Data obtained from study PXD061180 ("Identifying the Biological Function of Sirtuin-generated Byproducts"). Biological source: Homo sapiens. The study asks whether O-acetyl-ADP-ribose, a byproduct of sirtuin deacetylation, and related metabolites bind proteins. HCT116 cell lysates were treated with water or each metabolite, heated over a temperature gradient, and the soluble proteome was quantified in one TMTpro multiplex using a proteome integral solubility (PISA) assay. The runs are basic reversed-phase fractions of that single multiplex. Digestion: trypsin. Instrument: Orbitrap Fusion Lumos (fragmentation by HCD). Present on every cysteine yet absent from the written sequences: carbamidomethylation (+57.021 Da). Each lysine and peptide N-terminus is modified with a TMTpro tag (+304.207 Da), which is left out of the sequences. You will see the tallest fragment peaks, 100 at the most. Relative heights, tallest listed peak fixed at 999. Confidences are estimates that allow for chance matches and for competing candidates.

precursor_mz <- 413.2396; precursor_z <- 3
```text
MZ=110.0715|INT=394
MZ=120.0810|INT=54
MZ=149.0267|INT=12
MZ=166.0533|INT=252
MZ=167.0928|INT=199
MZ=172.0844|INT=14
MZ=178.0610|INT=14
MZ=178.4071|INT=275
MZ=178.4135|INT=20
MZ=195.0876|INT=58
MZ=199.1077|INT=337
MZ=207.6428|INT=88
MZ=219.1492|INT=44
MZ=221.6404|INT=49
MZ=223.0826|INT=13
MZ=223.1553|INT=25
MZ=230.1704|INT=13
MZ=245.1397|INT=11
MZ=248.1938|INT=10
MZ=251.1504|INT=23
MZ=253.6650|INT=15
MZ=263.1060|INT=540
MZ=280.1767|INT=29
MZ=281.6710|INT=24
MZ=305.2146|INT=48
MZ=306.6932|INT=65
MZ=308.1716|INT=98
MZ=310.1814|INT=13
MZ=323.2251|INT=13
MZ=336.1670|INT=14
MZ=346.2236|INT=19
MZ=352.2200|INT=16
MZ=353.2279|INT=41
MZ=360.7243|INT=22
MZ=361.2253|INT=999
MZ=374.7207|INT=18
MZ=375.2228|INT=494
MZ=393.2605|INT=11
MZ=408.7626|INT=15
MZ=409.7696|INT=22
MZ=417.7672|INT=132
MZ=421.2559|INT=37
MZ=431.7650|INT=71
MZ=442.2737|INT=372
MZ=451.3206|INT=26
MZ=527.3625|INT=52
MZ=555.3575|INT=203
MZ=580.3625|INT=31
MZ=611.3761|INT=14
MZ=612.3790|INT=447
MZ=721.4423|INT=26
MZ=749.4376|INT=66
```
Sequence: HIGHLLPM(ox), 99%
PTMs: oxidation on M8; Chemical formula: C50[13C]7H93N13[15N]2O13S; Mass error: -0.3 ppm; Bond coverage: 7 of 7; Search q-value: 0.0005; Observed mass: 1236.697 Da; Cleavage: one end was not made by the enzyme; Order not fixed by the main ion series: none
Assigned peaks:
110.0715 → H immonium
166.0533 → y1
167.0928 → int. GH-CO
195.0876 → int. GH
199.1077 → y2-CH4SO
221.6404 → b1^2
223.1553 → int. HL-CO
251.1504 → int. HL
263.1060 → y2
305.2146 → tag ion
306.6932 → b3^2
308.1716 → int. IGH
375.2228 → b4^2
421.2559 → int. IGHL
431.7650 → b5^2
442.2737 → b1
527.3625 → a2
555.3575 → b2
612.3790 → b3
721.4423 → a4
749.4376 → b4